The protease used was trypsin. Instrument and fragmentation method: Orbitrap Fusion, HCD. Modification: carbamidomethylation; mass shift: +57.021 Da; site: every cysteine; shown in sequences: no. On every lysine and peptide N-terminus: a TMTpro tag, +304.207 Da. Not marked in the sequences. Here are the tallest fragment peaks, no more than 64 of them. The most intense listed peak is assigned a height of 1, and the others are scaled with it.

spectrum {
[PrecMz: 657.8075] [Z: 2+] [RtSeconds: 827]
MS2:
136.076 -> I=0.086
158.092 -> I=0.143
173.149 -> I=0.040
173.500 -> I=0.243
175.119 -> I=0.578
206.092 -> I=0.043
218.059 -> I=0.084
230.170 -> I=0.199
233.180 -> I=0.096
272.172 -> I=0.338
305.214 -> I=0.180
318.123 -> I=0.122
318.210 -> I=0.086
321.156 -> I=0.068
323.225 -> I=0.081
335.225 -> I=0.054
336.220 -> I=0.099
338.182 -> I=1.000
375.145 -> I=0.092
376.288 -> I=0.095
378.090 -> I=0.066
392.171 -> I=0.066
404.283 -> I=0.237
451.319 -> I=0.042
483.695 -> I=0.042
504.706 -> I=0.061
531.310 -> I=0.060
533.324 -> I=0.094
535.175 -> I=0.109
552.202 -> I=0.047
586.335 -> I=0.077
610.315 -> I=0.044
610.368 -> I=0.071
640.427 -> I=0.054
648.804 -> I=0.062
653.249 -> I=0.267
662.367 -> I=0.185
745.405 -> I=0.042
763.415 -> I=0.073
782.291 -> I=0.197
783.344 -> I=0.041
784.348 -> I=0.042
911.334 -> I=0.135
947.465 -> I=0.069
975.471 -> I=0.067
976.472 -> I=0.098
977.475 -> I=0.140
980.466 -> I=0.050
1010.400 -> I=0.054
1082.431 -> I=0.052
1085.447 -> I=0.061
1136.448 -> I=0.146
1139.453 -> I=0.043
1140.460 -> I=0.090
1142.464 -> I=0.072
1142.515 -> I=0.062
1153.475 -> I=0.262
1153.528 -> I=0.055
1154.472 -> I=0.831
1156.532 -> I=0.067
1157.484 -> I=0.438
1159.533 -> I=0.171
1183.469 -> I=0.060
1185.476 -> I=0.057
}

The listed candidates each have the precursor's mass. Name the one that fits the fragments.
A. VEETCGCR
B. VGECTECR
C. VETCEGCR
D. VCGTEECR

A = VEETCGCR. The counts of b and y ions that match are 11 for A, 4 for B, 7 for C and 4 for D.

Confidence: firm
Annotated peaks: 158.092 -> y1-NH3, 175.119 -> y1, 305.214 -> intact tag, 318.123 -> y2-NH3, 375.145 -> y3-NH3, 376.288 -> a1, 378.090 -> internal CGC, 392.171 -> y3, 404.283 -> b1, 533.324 -> b2, 535.175 -> y4-NH3, 552.202 -> y4, 648.804 -> prec-H2O(2+), 653.249 -> y5, 662.367 -> b3, 745.405 -> b4-H2O, 763.415 -> b4, 782.291 -> y6, 911.334 -> y7, 980.466 -> b6